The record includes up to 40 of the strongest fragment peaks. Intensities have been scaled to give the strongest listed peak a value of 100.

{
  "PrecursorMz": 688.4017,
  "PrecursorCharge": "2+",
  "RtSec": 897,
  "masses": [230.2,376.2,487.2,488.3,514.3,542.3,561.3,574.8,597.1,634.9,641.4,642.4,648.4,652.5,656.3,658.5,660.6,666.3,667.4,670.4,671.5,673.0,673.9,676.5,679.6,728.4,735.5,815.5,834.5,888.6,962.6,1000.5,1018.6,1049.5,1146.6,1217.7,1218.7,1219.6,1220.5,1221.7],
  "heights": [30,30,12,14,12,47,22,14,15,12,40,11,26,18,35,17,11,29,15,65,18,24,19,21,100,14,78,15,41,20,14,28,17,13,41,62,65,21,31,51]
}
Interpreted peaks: 376.2 is y(1), 487.2 is y(2)-NH3, 514.3 is a(3), 542.3 is b(3), 561.3 is y(3), 641.4 is b(4), 642.4 is b(4) M+1, 648.4 is y(4), 679.6 is p-H2O^2+, 728.4 is b(5), 735.5 is y(5), 815.5 is b(6), 834.5 is y(6), 962.6 is y(7), 1000.5 is b(8), 1049.5 is y(8)
Putative peptide: [TMT6plex]-PSQVSSGQK[TMT6plex]
ID confidence: very high
Other contenders: n/a
PTMs: a TMT 6/10/11-plex tag on the N-terminus and a TMT 6/10/11-plex tag on K9
Error: +1.1 ppm
Bonds covered: 7 of 8
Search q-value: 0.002
Taxon: Homo sapiens
Neutral mass: 1374.789 Da
Order not shown by the fragments: G7-Q8

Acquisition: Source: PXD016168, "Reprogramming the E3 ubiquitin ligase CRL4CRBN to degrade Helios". The sample analysed here came from Homo sapiens. Experimental condition: run type: fraction series; strain: Jurkat; material: cells; health: T-cell acute lymphoblastic leukemia cell line; time: 4 hours; tmt channels: vehicle (DMSO) x3, ALV1 1 µM, ALV2 1 µM; fraction: 3. The sample was digested using trypsin. Spectra were acquired by CID fragmentation; the instrument was Orbitrap Fusion Lumos. Fragments were measured at unit resolution, so match them within 0.5 m/z.